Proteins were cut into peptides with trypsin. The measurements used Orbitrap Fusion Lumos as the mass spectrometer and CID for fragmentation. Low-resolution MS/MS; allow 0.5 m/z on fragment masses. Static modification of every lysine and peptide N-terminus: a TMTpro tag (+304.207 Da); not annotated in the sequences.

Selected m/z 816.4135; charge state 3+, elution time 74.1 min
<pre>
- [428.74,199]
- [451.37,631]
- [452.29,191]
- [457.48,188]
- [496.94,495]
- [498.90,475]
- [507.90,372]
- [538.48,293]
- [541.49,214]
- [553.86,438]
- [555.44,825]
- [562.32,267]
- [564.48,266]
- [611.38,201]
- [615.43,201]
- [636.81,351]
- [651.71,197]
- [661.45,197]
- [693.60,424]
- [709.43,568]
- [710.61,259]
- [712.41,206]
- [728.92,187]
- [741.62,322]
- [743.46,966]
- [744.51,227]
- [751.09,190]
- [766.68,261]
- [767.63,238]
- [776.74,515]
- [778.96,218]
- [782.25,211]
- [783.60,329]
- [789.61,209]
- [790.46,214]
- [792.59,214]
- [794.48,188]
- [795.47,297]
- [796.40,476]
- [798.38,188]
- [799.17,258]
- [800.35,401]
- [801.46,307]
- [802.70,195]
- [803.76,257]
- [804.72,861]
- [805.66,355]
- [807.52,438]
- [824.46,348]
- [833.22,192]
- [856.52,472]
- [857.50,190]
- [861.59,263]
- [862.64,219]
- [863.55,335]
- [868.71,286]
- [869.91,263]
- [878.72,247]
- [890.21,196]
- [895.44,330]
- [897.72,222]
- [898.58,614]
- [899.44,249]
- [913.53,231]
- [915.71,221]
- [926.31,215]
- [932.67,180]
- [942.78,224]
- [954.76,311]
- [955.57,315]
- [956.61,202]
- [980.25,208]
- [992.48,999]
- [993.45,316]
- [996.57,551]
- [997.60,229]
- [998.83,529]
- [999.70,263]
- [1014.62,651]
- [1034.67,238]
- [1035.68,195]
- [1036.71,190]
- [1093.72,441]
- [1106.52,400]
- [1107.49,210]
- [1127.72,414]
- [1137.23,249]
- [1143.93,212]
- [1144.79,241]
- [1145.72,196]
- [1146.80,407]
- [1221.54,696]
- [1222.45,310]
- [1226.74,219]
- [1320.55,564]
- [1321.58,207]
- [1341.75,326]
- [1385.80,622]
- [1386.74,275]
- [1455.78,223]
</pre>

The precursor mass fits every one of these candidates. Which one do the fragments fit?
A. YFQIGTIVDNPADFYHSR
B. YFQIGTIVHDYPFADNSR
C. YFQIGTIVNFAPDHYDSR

A. Match counts for b and y ions: 24 for A, 18 for B and 19 for C.

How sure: almost certain, 99%
Peak identities: y8++ = 496.94, y9++ = 553.86, y4 = 562.32, y10++ = 611.38, b2 = 615.43, y5 = 709.43, y5 13C = 710.61, b3 = 743.46, b3 13C = 744.51, y14++ = 796.40, y6 = 824.46, b4 = 856.52, b4 13C = 857.50, y7 = 895.44, b5 = 913.53, y8 = 992.48, y8 13C = 993.45, b6-H2O = 996.57, b6 = 1014.62, b16++ = 1093.72, y9 = 1106.52, y9 13C = 1107.49, b7 = 1127.72, b17++ = 1137.23, y10 = 1221.54, y10 13C = 1222.45, b8 = 1226.74, y11 = 1320.55, y11 13C = 1321.58, b9 = 1341.75, b10 = 1455.78